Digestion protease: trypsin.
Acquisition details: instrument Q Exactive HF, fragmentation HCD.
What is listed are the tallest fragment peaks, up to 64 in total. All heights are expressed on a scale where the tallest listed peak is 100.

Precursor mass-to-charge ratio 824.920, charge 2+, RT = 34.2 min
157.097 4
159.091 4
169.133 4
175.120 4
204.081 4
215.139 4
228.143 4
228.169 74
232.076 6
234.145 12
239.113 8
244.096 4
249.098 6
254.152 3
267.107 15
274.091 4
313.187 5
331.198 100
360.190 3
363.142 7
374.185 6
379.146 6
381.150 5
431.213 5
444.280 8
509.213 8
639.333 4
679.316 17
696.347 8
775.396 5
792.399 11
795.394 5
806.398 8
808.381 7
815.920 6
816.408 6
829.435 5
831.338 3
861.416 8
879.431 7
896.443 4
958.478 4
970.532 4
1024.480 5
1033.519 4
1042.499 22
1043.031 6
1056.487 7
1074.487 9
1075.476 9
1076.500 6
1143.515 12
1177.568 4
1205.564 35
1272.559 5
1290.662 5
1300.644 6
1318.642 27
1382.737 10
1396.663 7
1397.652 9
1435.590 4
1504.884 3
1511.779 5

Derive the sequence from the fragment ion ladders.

Precursor (2+) at m/z 824.920: neutral mass 1647.825 Da.

y ions read from the C-terminal end; the starting point is water plus a proton (19.018):
y2 234.145: +215.127 = a gap (could be K + S, in either order)
y3 331.198: +97.053 = P
y4 444.280: +113.082 = L/I
y 970.532: +526.252 = an unassigned stretch
y 1382.737: +412.205 = an unassigned stretch
y 1511.779: +129.042 = E
Step from the final y ion to the whole peptide (MH+): 137.05 = H

The b ions, taken from the N-terminus, build up from a proton (1.007):
b2 267.107: +266.100 = a gap (could be E + H, in either order)
b3 381.150: +114.043 = N
b4 509.213: +128.063 = Q
b6 679.316: +170.103 = a gap (could be A + V, or G + L/I, in either order)
b7 792.399: +113.083 = L/I
b8 879.431: +87.032 = S
b9 1042.499: +163.068 = Y
b10 1205.564: +163.065 = Y
b11 1318.642: +113.078 = L/I
End of the b ladder to MH+ - H2O: 312.18 = an unassigned stretch

Sequence with mass gaps: HENQ[170.103]LSYYLP[215.127]. L stands for leucine or isoleucine, which have the same mass.

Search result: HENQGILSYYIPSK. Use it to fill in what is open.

GI weighs 170.106, for the gap of 170.103.
SK weighs 215.127, for the gap of 215.127.
Peptide mass: 1647.826 Da (calculated).

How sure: 0.99
Peaks accounted for:
331.198: y3
1205.564: b10
1318.642: b11
1042.499: b9
679.316: b6
267.107: b2
234.145: y2
792.399: b7
1382.737: y12
509.213: b4
444.280: y4
239.113: a2
861.416: b8-H2O
363.142: b3-H2O
879.431: b8
816.408: p-NH3^2+
815.920: p-H2O^2+
1300.644: b11-H2O
249.098: b2-H2O
431.213: b8-H2O^2+
1511.779: y13
1024.480: b9-H2O
313.187: y3-H2O
381.150: b3
970.532: y8
1177.568: a10